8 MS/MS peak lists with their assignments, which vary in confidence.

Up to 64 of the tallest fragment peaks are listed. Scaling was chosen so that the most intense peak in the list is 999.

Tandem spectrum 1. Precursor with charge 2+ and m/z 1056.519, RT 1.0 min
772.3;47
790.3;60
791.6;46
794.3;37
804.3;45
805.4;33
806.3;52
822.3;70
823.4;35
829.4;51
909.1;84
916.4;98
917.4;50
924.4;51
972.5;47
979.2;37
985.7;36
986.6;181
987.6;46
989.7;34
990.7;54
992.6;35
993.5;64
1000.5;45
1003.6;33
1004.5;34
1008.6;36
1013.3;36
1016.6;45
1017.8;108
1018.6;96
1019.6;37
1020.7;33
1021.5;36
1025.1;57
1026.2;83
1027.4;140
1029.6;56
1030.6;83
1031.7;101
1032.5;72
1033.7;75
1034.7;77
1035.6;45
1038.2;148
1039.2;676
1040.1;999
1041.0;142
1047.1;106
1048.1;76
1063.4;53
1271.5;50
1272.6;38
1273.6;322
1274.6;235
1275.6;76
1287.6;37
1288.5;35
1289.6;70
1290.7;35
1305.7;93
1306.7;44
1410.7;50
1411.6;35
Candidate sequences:
1) MFAYATHP(+15.99)IFSGNAANNLR selected as M+1: less likely, 35%
2) M(+15.99)FAYATHPIFSGNAANNLR selected as M+1: less likely, 25%
3) DFRALYGTSPYRYVTM(+15.99)R: less likely, 5%
4) something unlisted: less likely, 35%
Measured neutral mass: 2111.023 Da (M+1 peak)
Assignments (top candidate):
772.3;47 = y7
790.3;60 = ?
791.6;46 = ?
794.3;37 = a7
804.3;45 = b7-H2O
805.4;33 = ?
806.3;52 = ?
822.3;70 = b7
823.4;35 = b7 iso1
829.4;51 = y8
909.1;84 = ?
916.4;98 = y9
917.4;50 = ?
924.4;51 = ?
972.5;47 = ?
979.2;37 = ?
985.7;36 = ?
986.6;181 = ?
987.6;46 = ?
989.7;34 = ?
990.7;54 = ?
992.6;35 = ?
993.5;64 = ?
1000.5;45 = ?
1003.6;33 = ?
1004.5;34 = ?
1008.6;36 = ?
1013.3;36 = ?
1016.6;45 = ?
1017.8;108 = ?
1018.6;96 = ?
1019.6;37 = ?
1020.7;33 = ?
1021.5;36 = ?
1025.1;57 = ?
1026.2;83 = ?
1027.4;140 = ?
1029.6;56 = ?
1030.6;83 = b9-H2O
1031.7;101 = ?
1032.5;72 = ?
1033.7;75 = ?
1034.7;77 = ?
1035.6;45 = ?
1038.2;148 = ?
1039.2;676 = ?
1040.1;999 = ?
1041.0;142 = ?
1047.1;106 = precursor-H2O++
1048.1;76 = ?
1063.4;53 = y10
1271.5;50 = y12-H2O
1272.6;38 = ?
1273.6;322 = ?
1274.6;235 = ?
1275.6;76 = ?
1287.6;37 = ?
1288.5;35 = ?
1289.6;70 = y12
1290.7;35 = y12 iso1
1305.7;93 = ?
1306.7;44 = ?
1410.7;50 = ?
1411.6;35 = ?

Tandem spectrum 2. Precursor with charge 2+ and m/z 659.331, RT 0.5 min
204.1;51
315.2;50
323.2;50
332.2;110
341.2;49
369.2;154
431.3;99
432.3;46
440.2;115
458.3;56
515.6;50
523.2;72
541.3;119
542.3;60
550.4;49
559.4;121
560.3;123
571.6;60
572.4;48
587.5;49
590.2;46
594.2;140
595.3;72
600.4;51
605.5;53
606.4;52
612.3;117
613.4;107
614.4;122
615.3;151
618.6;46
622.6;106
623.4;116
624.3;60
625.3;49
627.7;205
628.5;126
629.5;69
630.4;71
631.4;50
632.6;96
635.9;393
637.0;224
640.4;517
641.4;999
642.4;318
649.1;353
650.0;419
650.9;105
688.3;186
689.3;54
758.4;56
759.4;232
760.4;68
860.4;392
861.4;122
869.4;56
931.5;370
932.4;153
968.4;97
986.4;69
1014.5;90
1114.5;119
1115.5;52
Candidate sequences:
1) EASVATAQQ(+0.98)VQGK: highly likely, 95%
Measured neutral mass: 1316.647 Da
Order taken from the database: E1-V4, G12-K13
Assignments:
204.1;51 = y2
315.2;50 = y3-NH3
323.2;50 = ?
332.2;110 = y3
341.2;49 = ?
369.2;154 = b4-H2O
431.3;99 = y4
432.3;46 = ?
440.2;115 = b5-H2O
458.3;56 = b5
515.6;50 = ?
523.2;72 = ?
541.3;119 = b6-H2O
542.3;60 = ?
550.4;49 = ?
559.4;121 = y11++ or b6
560.3;123 = y5
571.6;60 = ?
572.4;48 = ?
587.5;49 = ?
590.2;46 = ?
594.2;140 = ?
595.3;72 = ?
600.4;51 = ?
605.5;53 = ?
606.4;52 = ?
612.3;117 = b7-H2O
613.4;107 = ?
614.4;122 = ?
615.3;151 = ?
618.6;46 = ?
622.6;106 = ?
623.4;116 = ?
624.3;60 = ?
625.3;49 = ?
627.7;205 = ?
628.5;126 = ?
629.5;69 = ?
630.4;71 = b7
631.4;50 = ?
632.6;96 = ?
635.9;393 = ?
637.0;224 = ?
640.4;517 = ?
641.4;999 = ?
642.4;318 = ?
649.1;353 = ?
650.0;419 = precursor-H2O++
650.9;105 = ?
688.3;186 = y6
689.3;54 = y6 iso1
758.4;56 = b8
759.4;232 = y7
760.4;68 = y7 iso1
860.4;392 = y8
861.4;122 = y8 iso1
869.4;56 = b9-H2O
931.5;370 = y9
932.4;153 = y9 iso1
968.4;97 = b10-H2O
986.4;69 = b10
1014.5;90 = ?
1114.5;119 = b11
1115.5;52 = b11 iso1

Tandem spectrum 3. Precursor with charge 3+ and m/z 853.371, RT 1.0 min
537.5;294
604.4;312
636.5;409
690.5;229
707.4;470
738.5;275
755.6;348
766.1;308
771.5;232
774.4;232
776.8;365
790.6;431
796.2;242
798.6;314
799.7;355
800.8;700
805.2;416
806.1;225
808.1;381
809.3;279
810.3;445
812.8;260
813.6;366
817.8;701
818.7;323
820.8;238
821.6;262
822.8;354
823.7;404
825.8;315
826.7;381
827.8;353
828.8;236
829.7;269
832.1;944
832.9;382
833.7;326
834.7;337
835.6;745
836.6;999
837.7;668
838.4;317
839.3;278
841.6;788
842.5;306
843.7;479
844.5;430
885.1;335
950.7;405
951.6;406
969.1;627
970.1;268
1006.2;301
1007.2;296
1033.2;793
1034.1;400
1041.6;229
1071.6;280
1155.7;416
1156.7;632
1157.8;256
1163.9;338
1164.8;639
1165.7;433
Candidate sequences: unknown
Measured neutral mass: 2557.091 Da

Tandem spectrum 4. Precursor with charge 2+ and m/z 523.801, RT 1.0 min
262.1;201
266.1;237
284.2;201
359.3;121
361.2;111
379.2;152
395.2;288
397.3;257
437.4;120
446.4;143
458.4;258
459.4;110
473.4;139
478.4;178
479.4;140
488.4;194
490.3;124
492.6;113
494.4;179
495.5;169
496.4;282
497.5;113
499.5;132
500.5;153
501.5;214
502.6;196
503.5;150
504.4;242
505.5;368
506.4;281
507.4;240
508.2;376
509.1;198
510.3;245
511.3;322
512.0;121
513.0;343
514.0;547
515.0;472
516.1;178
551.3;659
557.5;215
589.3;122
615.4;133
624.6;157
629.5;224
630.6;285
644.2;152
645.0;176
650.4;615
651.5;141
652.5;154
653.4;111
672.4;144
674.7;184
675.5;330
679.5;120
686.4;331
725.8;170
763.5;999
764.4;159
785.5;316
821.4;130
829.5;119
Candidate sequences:
1) (+42.01)-LQLVGVGYR: highly likely, 85%
2) something unlisted: less likely, 15%
Measured neutral mass: 1045.587 Da
Order taken from the database: L1-Q2, G7-R9
Assignments:
262.1;201 = ?
266.1;237 = b2-H2O
284.2;201 = b2
359.3;121 = ?
361.2;111 = ?
379.2;152 = b3-H2O
395.2;288 = y3
397.3;257 = b3
437.4;120 = ?
446.4;143 = ?
458.4;258 = ?
459.4;110 = ?
473.4;139 = ?
478.4;178 = b4-H2O
479.4;140 = ?
488.4;194 = ?
490.3;124 = ?
492.6;113 = ?
494.4;179 = y4
495.5;169 = ?
496.4;282 = b4
497.5;113 = b4 iso1
499.5;132 = ?
500.5;153 = ?
501.5;214 = ?
502.6;196 = ?
503.5;150 = ?
504.4;242 = ?
505.5;368 = ?
506.4;281 = ?
507.4;240 = ?
508.2;376 = ?
509.1;198 = ?
510.3;245 = ?
511.3;322 = ?
512.0;121 = ?
513.0;343 = ?
514.0;547 = ?
515.0;472 = ?
516.1;178 = ?
551.3;659 = y5
557.5;215 = ?
589.3;122 = ?
615.4;133 = ?
624.6;157 = ?
629.5;224 = ?
630.6;285 = ?
644.2;152 = ?
645.0;176 = ?
650.4;615 = y6
651.5;141 = y6 iso1
652.5;154 = b6
653.4;111 = ?
672.4;144 = ?
674.7;184 = ?
675.5;330 = ?
679.5;120 = ?
686.4;331 = ?
725.8;170 = ?
763.5;999 = y7
764.4;159 = y7 iso1
785.5;316 = ?
821.4;130 = ?
829.5;119 = ?

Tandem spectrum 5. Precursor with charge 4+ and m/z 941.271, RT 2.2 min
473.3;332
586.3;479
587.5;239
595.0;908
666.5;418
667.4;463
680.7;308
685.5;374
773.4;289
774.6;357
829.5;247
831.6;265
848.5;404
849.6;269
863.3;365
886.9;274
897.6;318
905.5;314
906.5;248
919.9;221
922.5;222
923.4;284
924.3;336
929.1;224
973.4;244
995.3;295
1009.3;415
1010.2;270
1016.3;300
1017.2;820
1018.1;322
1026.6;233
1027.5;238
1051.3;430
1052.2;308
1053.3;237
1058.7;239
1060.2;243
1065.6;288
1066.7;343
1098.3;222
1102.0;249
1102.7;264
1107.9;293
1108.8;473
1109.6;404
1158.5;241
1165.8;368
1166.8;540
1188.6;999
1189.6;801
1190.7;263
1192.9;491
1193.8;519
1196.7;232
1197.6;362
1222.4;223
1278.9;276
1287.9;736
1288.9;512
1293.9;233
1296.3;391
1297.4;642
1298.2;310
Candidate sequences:
1) VLINLLPNTAQTVGIIN(+0.98)SELLDQLPDGAYVLNLAR: less likely, 30%
2) VLINLLPNTAQTVGIINSELLDQLPDGAYVLNLAR selected as M+1: less likely, 15%
3) VLINLLPN(+0.98)TAQTVGIINSELLDQLPDGAYVLNLAR: less likely, 10%
4) VLINLLPNTAQ(+0.98)TVGIINSELLDQLPDGAYVLNLAR: less likely, 10%
5) something unlisted: less likely, 35%
Measured neutral mass: 3761.055 Da
Assignments (top candidate):
473.3;332 = y4
586.3;479 = y5
587.5;239 = y5 iso1
595.0;908 = y11++
666.5;418 = b6
667.4;463 = y6-H2O
680.7;308 = ?
685.5;374 = y6
773.4;289 = ?
774.6;357 = ?
829.5;247 = y15++
831.6;265 = ?
848.5;404 = y7
849.6;269 = ?
863.3;365 = ?
886.9;274 = ?
897.6;318 = ?
905.5;314 = ?
906.5;248 = ?
919.9;221 = ?
922.5;222 = ?
923.4;284 = ?
924.3;336 = ?
929.1;224 = ?
973.4;244 = ?
995.3;295 = ?
1009.3;415 = ?
1010.2;270 = ?
1016.3;300 = ?
1017.2;820 = ?
1018.1;322 = ?
1026.6;233 = ?
1027.5;238 = ?
1051.3;430 = ?
1052.2;308 = ?
1053.3;237 = ?
1058.7;239 = ?
1060.2;243 = ?
1065.6;288 = ?
1066.7;343 = ?
1098.3;222 = ?
1102.0;249 = ?
1102.7;264 = ?
1107.9;293 = ?
1108.8;473 = ?
1109.6;404 = ?
1158.5;241 = ?
1165.8;368 = ?
1166.8;540 = ?
1188.6;999 = y11
1189.6;801 = y11 iso1
1190.7;263 = ?
1192.9;491 = ?
1193.8;519 = ?
1196.7;232 = ?
1197.6;362 = ?
1222.4;223 = b23-H2O++
1278.9;276 = b24-H2O++ or b12
1287.9;736 = b24++
1288.9;512 = ?
1293.9;233 = ?
1296.3;391 = ?
1297.4;642 = ?
1298.2;310 = ?

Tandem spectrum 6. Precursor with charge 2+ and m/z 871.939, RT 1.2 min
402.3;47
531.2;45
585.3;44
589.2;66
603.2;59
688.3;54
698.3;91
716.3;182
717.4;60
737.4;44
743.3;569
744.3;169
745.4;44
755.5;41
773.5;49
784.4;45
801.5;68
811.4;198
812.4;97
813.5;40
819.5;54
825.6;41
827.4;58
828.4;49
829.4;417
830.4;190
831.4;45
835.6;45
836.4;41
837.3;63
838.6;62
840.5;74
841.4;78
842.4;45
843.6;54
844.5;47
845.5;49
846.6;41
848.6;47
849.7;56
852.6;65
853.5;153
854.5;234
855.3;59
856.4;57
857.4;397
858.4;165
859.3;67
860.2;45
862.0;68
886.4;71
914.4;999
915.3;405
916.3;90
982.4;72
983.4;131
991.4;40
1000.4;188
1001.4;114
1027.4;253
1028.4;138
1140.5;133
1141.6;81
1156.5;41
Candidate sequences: unassigned
Measured neutral mass: 1741.863 Da

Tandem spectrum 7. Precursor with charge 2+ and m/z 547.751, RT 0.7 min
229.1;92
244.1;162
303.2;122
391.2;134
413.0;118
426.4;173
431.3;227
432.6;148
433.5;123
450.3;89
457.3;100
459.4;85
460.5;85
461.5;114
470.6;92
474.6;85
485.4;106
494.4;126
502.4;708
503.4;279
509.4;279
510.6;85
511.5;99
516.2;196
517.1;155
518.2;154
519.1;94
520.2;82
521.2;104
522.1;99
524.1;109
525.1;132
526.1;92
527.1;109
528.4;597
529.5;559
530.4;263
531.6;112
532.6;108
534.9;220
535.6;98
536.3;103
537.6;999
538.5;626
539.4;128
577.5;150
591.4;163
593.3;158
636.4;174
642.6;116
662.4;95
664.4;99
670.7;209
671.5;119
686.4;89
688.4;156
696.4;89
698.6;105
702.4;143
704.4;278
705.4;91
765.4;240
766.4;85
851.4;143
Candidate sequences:
1) DGAFW(+15.99)AQQR: more likely than not, 75%
2) something unlisted: less likely, 25%
Measured neutral mass: 1093.487 Da
Assignments:
229.1;92 = ?
244.1;162 = b3
303.2;122 = y2
391.2;134 = b4
413.0;118 = ?
426.4;173 = y6++
431.3;227 = y3
432.6;148 = ?
433.5;123 = ?
450.3;89 = ?
457.3;100 = ?
459.4;85 = ?
460.5;85 = ?
461.5;114 = ?
470.6;92 = ?
474.6;85 = ?
485.4;106 = ?
494.4;126 = ?
502.4;708 = y4
503.4;279 = y4 iso1
509.4;279 = ?
510.6;85 = ?
511.5;99 = ?
516.2;196 = ?
517.1;155 = ?
518.2;154 = ?
519.1;94 = ?
520.2;82 = ?
521.2;104 = ?
522.1;99 = ?
524.1;109 = ?
525.1;132 = ?
526.1;92 = ?
527.1;109 = ?
528.4;597 = ?
529.5;559 = ?
530.4;263 = ?
531.6;112 = ?
532.6;108 = ?
534.9;220 = ?
535.6;98 = ?
536.3;103 = ?
537.6;999 = ?
538.5;626 = ?
539.4;128 = ?
577.5;150 = ?
591.4;163 = ?
593.3;158 = b5
636.4;174 = ?
642.6;116 = ?
662.4;95 = ?
664.4;99 = b6
670.7;209 = ?
671.5;119 = ?
686.4;89 = ?
688.4;156 = ?
696.4;89 = ?
698.6;105 = ?
702.4;143 = ?
704.4;278 = y5
705.4;91 = y5 iso1
765.4;240 = ?
766.4;85 = ?
851.4;143 = y6

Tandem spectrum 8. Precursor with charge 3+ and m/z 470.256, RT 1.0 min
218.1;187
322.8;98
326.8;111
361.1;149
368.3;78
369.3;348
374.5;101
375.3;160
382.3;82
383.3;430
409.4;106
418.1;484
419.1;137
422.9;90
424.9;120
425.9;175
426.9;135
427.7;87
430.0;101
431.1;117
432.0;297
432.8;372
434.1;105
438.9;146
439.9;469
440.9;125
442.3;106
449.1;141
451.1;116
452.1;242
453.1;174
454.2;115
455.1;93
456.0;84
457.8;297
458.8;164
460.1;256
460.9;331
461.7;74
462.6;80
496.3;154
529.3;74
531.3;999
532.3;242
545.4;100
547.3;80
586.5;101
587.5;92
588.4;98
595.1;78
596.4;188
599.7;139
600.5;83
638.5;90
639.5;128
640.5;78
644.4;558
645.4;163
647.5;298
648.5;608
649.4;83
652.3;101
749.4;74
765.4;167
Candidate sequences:
1) LPGHM(+15.99)NVLLAEAK: about even, 50%
2) LP(+15.99)GHMNVLLAEAK: less likely, 15%
3) LPGH(+15.99)MNVLLAEAK: less likely, 5%
4) something unlisted: less likely, 30%
Same sequence; the site is what is uncertain.
Measured neutral mass: 1407.746 Da
Assignments (top candidate):
218.1;187 = y2
322.8;98 = y6++
326.8;111 = ?
361.1;149 = ?
368.3;78 = ?
369.3;348 = ?
374.5;101 = ?
375.3;160 = ?
382.3;82 = ?
383.3;430 = b7++
409.4;106 = ?
418.1;484 = y4
419.1;137 = y4 iso1
422.9;90 = ?
424.9;120 = ?
425.9;175 = ?
426.9;135 = ?
427.7;87 = ?
430.0;101 = ?
431.1;117 = ?
432.0;297 = ?
432.8;372 = y12+++
434.1;105 = ?
438.9;146 = ?
439.9;469 = b8++
440.9;125 = ?
442.3;106 = ?
449.1;141 = ?
451.1;116 = ?
452.1;242 = ?
453.1;174 = ?
454.2;115 = ?
455.1;93 = ?
456.0;84 = ?
457.8;297 = ?
458.8;164 = ?
460.1;256 = ?
460.9;331 = ?
461.7;74 = ?
462.6;80 = ?
496.3;154 = b9++
529.3;74 = ?
531.3;999 = y5
532.3;242 = y5 iso1
545.4;100 = ?
547.3;80 = ?
586.5;101 = ?
587.5;92 = ?
588.4;98 = ?
595.1;78 = ?
596.4;188 = b11++
599.7;139 = ?
600.5;83 = ?
638.5;90 = ?
639.5;128 = ?
640.5;78 = ?
644.4;558 = y6
645.4;163 = y6 iso1
647.5;298 = ?
648.5;608 = y12++
649.4;83 = ?
652.3;101 = ?
749.4;74 = ?
765.4;167 = b7

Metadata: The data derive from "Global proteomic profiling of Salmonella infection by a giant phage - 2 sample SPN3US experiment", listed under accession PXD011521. Protein digestion was performed with trypsin. Which instrument? LTQ Orbitrap Velos. Fragment tolerance: 0.5 m/z.